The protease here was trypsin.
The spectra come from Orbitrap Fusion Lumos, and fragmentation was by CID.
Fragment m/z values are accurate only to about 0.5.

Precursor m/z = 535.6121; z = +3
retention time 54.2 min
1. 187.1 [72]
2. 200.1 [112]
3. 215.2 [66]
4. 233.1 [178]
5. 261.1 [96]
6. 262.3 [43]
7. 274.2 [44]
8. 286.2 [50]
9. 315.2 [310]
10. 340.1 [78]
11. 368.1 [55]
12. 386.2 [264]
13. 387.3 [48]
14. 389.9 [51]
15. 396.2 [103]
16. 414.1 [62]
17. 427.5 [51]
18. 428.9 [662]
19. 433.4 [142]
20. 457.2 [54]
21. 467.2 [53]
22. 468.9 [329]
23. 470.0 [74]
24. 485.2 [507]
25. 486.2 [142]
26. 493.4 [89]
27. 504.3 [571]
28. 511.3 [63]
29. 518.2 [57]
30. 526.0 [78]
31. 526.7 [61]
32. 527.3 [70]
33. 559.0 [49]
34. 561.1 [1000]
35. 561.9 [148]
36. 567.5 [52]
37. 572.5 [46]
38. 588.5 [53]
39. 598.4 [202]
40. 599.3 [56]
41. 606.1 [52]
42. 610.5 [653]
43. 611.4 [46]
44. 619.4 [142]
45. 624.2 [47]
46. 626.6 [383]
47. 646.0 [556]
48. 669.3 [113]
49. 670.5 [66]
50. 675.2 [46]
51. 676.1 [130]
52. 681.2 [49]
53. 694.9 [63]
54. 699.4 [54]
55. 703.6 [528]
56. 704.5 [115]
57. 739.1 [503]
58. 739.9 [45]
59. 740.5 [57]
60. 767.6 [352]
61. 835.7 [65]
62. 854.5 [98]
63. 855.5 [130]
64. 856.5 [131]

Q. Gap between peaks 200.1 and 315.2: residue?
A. gap=115.1; residue=aspartate (D); residue mass=115.0

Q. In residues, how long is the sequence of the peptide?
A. The peptide is 16 residues long.

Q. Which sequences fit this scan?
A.
- AGADAVLAASVFHYGR (0.99)

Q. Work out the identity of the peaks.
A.
200.1  b3
215.2  y2-17
315.2  b4
368.1  b5-18
386.2  b5
387.3  b5 M+1
433.4  y7(2+)
467.2  b6-18
468.9  y8(2+)
485.2  b6
486.2  b6 M+1
504.3  y9(2+)
561.1  y10(2+)
598.4  b7
599.3  b7 M+1
610.5  y11(2+)
646.0  y12(2+)
669.3  b8
703.6  y13(2+)
739.1  y14(2+)
740.5  b9
767.6  y15(2+)

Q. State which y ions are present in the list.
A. y7, y8, y9, y10, y11, y12, y13, y14 and y15.